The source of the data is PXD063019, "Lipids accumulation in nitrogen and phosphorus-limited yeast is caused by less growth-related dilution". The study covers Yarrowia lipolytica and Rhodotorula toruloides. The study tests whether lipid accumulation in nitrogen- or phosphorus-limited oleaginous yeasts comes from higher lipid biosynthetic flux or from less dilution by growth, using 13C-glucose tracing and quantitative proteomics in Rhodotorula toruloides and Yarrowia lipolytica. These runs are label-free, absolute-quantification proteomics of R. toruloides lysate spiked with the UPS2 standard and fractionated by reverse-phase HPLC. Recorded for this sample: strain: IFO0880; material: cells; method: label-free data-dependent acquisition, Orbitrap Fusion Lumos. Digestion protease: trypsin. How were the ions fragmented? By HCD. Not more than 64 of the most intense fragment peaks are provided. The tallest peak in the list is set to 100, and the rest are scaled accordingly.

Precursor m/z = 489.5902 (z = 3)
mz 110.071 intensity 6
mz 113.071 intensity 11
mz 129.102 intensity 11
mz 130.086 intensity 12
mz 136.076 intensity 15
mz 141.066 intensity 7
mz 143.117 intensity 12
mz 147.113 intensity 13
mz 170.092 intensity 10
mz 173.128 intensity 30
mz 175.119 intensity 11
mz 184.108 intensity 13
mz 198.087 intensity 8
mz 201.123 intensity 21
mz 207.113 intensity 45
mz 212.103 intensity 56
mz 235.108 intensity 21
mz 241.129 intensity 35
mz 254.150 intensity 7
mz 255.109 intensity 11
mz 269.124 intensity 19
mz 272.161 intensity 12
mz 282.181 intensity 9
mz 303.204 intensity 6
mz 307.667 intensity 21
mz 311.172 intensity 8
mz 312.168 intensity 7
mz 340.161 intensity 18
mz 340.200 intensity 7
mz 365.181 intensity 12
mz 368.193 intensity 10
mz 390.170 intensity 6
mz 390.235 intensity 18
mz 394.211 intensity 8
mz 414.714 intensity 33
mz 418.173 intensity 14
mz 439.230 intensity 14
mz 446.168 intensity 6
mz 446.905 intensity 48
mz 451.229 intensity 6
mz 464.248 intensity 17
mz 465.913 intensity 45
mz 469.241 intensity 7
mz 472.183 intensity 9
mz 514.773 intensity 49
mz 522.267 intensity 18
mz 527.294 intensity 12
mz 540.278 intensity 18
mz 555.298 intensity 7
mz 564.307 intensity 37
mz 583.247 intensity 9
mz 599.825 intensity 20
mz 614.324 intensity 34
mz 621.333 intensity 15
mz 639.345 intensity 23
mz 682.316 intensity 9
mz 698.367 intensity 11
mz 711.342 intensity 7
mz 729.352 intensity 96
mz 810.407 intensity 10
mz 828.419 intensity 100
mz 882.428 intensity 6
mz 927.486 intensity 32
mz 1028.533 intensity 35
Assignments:
147.113: y1
303.204: y3
390.235: y4
527.294: y5
614.324: y6
307.667: y6 2+
729.352: y7
365.181: y7 2+
828.419: y8
414.714: y8 2+
927.486: y9
464.248: y9 2+
1028.533: y10
514.773: y10 2+
564.307: y11 2+
599.825: y12 2+
446.905: y14 3+
698.367: y15 2+
465.913: y15 3+
198.087: b3
269.124: b4
340.161: b5
439.230: b6
540.278: b7
639.345: b8
129.102: y1-H2O
130.086: y1-NH3
711.342: y7-H2O
810.407: y8-H2O
555.298: y11-H2O 2+
522.267: b7-H2O
621.333: b8-H2O
170.092: a3
241.129: a4
312.168: a5
113.071: int. S[Dehydrated]A-CO
141.066: int. S[Dehydrated]A
173.128: int. VT-CO
201.123: int. VT
212.103: int. S[Dehydrated]AA
254.150: int. AVT-H2O
272.161: int. AVT
311.172: int. S[Dehydrated]AAV
110.071: H immonium
Top hit: AGS[Dehydrated]AAVTVVDSHSGVK (confidence 85%)
PTMs: dehydration on S3 | Theoretical neutral mass: 1465.7525 Da | Precursor error: -2.5 ppm | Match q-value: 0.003 | Neutral mass: 1465.749 Da | Residues the ladder does not order: G14-V15